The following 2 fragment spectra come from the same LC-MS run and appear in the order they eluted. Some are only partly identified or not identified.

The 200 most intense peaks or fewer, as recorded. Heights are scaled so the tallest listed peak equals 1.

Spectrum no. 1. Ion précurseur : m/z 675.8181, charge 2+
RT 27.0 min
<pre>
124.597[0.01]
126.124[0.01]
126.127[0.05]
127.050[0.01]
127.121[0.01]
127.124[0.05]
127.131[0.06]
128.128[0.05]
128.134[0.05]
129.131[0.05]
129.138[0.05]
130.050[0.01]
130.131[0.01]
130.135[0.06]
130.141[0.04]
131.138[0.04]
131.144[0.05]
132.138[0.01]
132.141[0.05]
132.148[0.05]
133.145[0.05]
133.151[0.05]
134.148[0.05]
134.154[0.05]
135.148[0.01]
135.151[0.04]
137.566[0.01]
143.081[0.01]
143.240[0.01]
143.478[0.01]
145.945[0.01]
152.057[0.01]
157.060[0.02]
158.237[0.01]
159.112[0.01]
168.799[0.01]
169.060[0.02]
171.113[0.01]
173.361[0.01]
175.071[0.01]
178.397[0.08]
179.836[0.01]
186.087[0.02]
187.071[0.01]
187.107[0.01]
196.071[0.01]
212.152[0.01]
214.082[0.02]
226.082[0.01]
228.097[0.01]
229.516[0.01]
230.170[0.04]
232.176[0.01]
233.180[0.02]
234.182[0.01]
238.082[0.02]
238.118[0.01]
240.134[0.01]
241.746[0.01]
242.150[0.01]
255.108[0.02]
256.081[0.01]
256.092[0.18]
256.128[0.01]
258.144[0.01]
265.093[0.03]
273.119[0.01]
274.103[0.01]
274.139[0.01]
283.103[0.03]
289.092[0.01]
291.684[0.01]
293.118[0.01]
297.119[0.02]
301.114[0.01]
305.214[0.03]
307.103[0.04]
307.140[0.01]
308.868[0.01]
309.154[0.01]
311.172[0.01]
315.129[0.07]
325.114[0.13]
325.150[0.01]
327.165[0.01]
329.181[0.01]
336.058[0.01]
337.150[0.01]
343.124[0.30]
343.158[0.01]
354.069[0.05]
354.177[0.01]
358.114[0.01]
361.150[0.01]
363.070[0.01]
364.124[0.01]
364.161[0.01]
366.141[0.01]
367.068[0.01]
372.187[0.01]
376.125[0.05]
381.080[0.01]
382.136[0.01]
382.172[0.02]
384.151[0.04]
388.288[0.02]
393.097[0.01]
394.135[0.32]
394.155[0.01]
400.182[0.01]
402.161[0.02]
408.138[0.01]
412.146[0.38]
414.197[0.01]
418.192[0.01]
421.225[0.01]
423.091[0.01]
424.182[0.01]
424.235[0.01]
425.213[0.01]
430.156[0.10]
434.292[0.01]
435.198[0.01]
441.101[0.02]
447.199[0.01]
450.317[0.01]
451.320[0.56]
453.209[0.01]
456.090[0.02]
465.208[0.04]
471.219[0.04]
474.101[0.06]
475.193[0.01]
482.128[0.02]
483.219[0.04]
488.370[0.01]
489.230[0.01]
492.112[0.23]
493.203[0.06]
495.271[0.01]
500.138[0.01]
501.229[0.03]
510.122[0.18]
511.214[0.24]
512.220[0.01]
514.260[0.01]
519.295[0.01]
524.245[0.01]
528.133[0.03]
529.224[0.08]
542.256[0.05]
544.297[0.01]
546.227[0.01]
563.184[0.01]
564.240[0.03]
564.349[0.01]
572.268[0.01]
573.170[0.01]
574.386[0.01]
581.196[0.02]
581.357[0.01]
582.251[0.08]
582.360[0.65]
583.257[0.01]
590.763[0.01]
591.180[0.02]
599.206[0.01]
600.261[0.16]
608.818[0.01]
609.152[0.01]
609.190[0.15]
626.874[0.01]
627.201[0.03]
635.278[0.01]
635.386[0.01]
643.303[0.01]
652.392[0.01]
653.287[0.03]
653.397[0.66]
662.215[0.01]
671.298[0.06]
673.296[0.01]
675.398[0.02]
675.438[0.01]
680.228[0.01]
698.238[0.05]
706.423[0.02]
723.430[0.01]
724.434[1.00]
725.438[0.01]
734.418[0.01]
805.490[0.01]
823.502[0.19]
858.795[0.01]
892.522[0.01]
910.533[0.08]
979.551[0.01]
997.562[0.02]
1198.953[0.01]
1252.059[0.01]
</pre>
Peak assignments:
y1 +K[+304.2071]	451.32
y2 +M	582.36
y3 +A	653.40
y4 +A	724.43
y5 +V	823.50
y6 +S	910.53
y7 +S	997.56
b3 +[+42.0106]-S[+79.9663]GS	354.07
b4 +S	441.10
b5 +S	528.13
b6 +V	627.20
b7 +A	698.24
y1-NH3	434.29
y2-H2O	564.35
y3-H2O	635.39
y4-H2O	706.42
y6-H2O	892.52
y7-H2O	979.55
b2-H3PO4	169.06
b3-H3PO4	256.09
b3-H2O	336.06
b4-H3PO4	343.12
b4-H2O	423.09
b5-H3PO4	430.16
b5-H2O	510.12
b6-H3PO4	529.22
b6-H2O	609.19
b7-H3PO4	600.26
b7-H2O	680.23
b8-H3PO4	671.30
a5	500.14
a6	599.21
AA internal	143.08
SS-H2O internal	157.06
SV-CO internal	159.11
VA internal	171.11
SS internal	175.07
SV internal	187.11
SVA-H2O internal	240.13
VAA internal	242.15
SSV-H2O internal	256.13
SVA internal	258.14
SSV internal	274.14
SVAA internal	329.18
cleaved tag	305.21
reporter ion	126.12
reporter ion	126.13
reporter ion	127.12
reporter ion	127.12
reporter ion	127.13
reporter ion	128.13
reporter ion	128.13
reporter ion	129.13
reporter ion	129.14
reporter ion	130.13
reporter ion	130.14
reporter ion	130.14
reporter ion	131.14
reporter ion	131.14
reporter ion	132.14
reporter ion	132.14
reporter ion	132.15
reporter ion	133.15
reporter ion	133.15
reporter ion	134.15
reporter ion	134.15
reporter ion	135.15
reporter ion	135.15
y4 13C	725.44
Putative peptide: [+42.0106]-S[+79.9663]GSSSVAAMK[+304.2071] (0.65); or [+42.0106]-SGS[+79.9663]SSVAAMK[+304.2071] (0.35)
The doubt is over which residue is modified.

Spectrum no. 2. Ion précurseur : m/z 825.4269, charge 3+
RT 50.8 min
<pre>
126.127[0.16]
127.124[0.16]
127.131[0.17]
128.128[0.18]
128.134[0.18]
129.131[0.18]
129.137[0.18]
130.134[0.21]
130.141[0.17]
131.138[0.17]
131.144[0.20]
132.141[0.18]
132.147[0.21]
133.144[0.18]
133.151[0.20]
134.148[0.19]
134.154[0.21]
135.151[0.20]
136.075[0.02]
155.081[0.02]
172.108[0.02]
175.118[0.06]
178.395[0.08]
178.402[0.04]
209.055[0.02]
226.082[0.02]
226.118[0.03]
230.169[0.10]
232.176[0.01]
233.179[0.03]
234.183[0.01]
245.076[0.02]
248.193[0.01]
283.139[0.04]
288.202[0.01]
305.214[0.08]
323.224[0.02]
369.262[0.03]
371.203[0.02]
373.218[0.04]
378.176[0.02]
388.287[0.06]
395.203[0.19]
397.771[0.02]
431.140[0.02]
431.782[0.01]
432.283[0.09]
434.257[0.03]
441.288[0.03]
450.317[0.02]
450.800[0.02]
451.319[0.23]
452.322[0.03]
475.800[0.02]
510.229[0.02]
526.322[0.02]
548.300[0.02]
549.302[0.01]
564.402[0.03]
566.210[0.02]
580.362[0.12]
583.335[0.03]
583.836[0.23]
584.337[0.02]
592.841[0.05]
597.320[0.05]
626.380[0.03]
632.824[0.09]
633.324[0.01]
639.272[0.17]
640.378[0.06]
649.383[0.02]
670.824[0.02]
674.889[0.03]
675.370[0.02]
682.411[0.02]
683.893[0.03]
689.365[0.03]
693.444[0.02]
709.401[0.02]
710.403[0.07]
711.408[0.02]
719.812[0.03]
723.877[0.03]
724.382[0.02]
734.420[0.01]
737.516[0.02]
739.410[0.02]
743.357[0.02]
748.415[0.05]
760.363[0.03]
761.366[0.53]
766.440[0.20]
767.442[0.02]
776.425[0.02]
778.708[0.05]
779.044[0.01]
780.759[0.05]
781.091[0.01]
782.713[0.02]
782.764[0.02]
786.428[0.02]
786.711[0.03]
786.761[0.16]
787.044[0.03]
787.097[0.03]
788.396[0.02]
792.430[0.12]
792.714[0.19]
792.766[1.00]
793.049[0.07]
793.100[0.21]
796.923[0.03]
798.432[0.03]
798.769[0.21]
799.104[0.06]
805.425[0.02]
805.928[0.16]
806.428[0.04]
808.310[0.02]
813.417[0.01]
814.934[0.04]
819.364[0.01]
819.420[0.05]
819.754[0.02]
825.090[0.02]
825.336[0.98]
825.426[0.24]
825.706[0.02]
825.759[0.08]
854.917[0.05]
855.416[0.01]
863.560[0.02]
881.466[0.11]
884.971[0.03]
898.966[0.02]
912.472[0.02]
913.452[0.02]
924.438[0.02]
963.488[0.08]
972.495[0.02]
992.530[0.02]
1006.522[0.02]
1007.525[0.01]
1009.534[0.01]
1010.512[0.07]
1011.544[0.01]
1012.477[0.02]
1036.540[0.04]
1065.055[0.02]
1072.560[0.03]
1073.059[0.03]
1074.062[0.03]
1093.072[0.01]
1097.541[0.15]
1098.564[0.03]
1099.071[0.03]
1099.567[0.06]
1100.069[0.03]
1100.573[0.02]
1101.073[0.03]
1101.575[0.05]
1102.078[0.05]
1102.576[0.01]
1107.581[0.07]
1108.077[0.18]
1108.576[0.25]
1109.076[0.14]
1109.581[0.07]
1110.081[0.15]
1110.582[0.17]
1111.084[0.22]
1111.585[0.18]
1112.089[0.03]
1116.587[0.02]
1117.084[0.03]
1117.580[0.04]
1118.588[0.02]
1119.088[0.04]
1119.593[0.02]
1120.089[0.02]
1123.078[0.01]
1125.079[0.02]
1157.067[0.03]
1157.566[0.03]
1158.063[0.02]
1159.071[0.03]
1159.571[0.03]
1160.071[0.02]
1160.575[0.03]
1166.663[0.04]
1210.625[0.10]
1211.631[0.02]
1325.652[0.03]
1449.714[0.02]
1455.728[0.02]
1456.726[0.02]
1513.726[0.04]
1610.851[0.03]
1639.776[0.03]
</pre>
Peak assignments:
y1 +K[+304.2071]	451.32
y2 +E	580.36
y3 +W	766.44
y4 +D	881.47
y5 +E	1010.51
y6 +S	1097.54
y7 +I	1210.63
y8 +D	1325.65
y10 +ST	1513.73
b1 +[+304.2071]-K[+304.2071]	737.52
b1 2+	369.26
b2 2+ +G	397.77
b6 2+	632.82
b7 2+ +I	689.37
b10 2+ +SED	854.92
b12 2+ +WE	1012.48
y12-H3PO4	1639.78
b3-H3PO4	863.56
b3-H3PO4 2+	432.28
b4-H3PO4 2+	475.80
b5-H3PO4 2+	526.32
b6-H3PO4	1166.66
b6-H3PO4 2+	583.84
b7-H3PO4 2+	640.38
b8-H3PO4 2+	683.89
b8-H2O 2+	723.88
b9-H3PO4 2+	748.42
b9-H2O 2+	788.40
b10-H3PO4	1610.85
b10-H3PO4 2+	805.93
b11-H3PO4 2+	898.97
b12-H3PO4 2+	963.49
prec-H3PO4 3+	792.77
prec-H2O 3+	819.42
prec 3+	825.43
ED internal	245.08
cleaved tag	305.21
reporter ion	126.13
reporter ion	127.12
reporter ion	127.13
reporter ion	128.13
reporter ion	128.13
reporter ion	129.13
reporter ion	129.14
reporter ion	130.13
reporter ion	130.14
reporter ion	131.14
reporter ion	131.14
reporter ion	132.14
reporter ion	132.15
reporter ion	133.14
reporter ion	133.15
reporter ion	134.15
reporter ion	134.15
reporter ion	135.15
y1 13C	452.32
b6-H3PO4 2+ 13C	584.34
b6 2+ 13C	633.32
b8-H2O 2+ 13C	724.38
y3 13C	767.44
prec-H3PO4 3+ 13C	793.10
b10-H3PO4 2+ 13C	806.43
prec-H2O 3+ 13C	819.75
prec 3+ 13C	825.76
b10 2+ 13C	855.42
y7 13C	1211.63
Putative peptide: [+304.2071]-K[+304.2071]GS[+79.9663]STDISEDWEK[+304.2071] (0.80); or [+304.2071]-K[+304.2071]GSS[+79.9663]TDISEDWEK[+304.2071] (0.10); or [+304.2071]-K[+304.2071]GSST[+79.9663]DISEDWEK[+304.2071] (0.05)
The doubt is over which residue is modified.

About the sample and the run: Species: Homo sapiens. The sample: extract: phosphopeptide enrichment (Fe-NTA). Proteolysis: trypsin. Measured on Orbitrap Fusion Lumos (HCD).